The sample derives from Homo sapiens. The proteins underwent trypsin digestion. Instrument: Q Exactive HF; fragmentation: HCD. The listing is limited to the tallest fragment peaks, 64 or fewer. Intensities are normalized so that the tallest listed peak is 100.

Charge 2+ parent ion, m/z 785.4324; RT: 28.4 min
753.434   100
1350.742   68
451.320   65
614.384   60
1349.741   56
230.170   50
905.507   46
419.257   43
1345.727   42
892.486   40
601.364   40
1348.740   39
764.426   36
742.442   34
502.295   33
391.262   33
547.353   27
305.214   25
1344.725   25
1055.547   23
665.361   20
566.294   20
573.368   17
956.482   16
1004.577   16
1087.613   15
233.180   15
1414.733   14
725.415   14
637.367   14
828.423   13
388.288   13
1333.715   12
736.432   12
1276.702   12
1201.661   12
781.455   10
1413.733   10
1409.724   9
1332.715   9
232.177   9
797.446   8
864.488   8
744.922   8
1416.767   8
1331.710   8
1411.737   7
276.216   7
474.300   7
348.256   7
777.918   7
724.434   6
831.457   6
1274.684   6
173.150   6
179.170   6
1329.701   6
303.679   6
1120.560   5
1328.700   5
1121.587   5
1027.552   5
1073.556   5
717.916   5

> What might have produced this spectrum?
[TMTpro]-NM[Oxidation]VYQYK[TMTpro]
Probability correct: 99%

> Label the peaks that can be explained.
305.214	tag ion
391.262	a1
419.257	b1
451.320	y1
502.295	b2-CH4SO
566.294	b2
601.364	b3-CH4SO
614.384	y2
637.367	a3
665.361	b3
724.434	y3-H2O
725.415	y3-NH3
742.442	y3
753.434	precursor-CH4SO^2
764.426	b4-CH4SO
828.423	b4
892.486	b5-CH4SO
905.507	y4
956.482	b5
1004.577	y5
1055.547	b6-CH4SO
1087.613	y6-CH4SO

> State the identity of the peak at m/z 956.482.
m/z 956.482 corresponds to b5, i.e. the first 5 residues (NMVYQ), charge 1+.